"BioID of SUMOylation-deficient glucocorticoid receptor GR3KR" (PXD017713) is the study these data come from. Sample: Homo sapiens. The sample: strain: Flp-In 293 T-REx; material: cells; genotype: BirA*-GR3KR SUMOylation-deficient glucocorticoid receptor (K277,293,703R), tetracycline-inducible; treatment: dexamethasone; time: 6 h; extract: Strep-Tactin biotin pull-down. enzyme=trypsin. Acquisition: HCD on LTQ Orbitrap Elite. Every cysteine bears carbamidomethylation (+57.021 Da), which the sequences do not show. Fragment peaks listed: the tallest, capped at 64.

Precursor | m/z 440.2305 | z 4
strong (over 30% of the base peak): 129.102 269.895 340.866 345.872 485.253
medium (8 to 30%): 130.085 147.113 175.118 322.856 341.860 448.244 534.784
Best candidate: KKKPNEDEVNQDSVK
Estimated probability: 0.90
Mods: none
Chemical formula: C73H124N22O28
Precursor mass error: -1.5 ppm
Explained intensity: 39%
Protein: Uncharacterized protein KIAA1143 (KIAA1143, Q96AT1)
Protein positions: 118-132
Organism: Homo sapiens
Matched peaks: 147.11 y1+; 448.24 y4+; 129.10 b2++; 485.25 b8++; 534.78 b9++; 130.09 y1-NH3+